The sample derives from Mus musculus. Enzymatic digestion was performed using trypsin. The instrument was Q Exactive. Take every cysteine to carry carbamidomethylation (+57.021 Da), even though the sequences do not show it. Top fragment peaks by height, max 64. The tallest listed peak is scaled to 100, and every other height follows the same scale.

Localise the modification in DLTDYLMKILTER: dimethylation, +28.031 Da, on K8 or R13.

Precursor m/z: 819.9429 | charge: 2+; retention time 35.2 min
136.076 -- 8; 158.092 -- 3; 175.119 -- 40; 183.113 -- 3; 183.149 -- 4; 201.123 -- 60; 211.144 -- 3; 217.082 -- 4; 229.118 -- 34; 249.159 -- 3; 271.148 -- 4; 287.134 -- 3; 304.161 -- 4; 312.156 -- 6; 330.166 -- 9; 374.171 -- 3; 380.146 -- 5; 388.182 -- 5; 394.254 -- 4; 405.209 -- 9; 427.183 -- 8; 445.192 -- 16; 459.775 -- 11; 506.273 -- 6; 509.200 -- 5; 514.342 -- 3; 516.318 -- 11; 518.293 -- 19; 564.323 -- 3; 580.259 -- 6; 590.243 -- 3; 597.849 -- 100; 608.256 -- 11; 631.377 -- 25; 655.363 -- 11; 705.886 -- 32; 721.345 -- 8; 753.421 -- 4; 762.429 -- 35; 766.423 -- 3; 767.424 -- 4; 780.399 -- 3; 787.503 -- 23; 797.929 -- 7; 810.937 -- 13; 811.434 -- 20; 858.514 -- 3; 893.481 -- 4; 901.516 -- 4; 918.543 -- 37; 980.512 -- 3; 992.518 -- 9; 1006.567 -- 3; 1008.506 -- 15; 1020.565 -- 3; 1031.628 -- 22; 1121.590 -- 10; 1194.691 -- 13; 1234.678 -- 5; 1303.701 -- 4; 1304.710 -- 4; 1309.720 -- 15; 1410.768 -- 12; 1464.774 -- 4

y1 at 175.119, y4 at 518.293 and y5 at 631.377 can be explained by K8 but not by R13. The site of modification is K8; the peptide is DLTDYLMK(me2)ILTER.

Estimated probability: 90%
Ions assigned: 136.076 [Y immonium] | 158.092 [y1-NH3] | 175.119 [y1] | 201.123 [a2] | 217.082 [int(TD)] | 229.118 [b2] | 287.134 [y2-NH3] | 304.161 [y2] | 312.156 [b3-H2O] | 330.166 [b3] | 380.146 [int(TDY)] | 388.182 [y3-NH3] | 394.254 [y6²⁺] | 405.209 [y3] | 427.183 [b4-H2O] | 445.192 [b4] | 459.775 [y7²⁺] | 514.342 [int(LMK(me2)I)] | 516.318 [y8²⁺] | 518.293 [y4] | 564.323 [int(YLMK(me2))] | 580.259 [a5] | 590.243 [b5-H2O] | 597.849 [y9²⁺] | 608.256 [b5] | 631.377 [y5] | 655.363 [y10²⁺] | 705.886 [y11²⁺] | 721.345 [b6] | 753.421 [y12-H2O²⁺] | 762.429 [y12²⁺] | 787.503 [y6] | 810.937 [precursor-H2O²⁺] | 811.434 [precursor-NH3²⁺] | 901.516 [y7-NH3] | 918.543 [y7] | 980.512 [a8] | 1008.506 [b8] | 1031.628 [y8] | 1121.590 [b9] | 1194.691 [y9] | 1234.678 [b10] | 1309.720 [y10] | 1410.768 [y11] | 1464.774 [b12]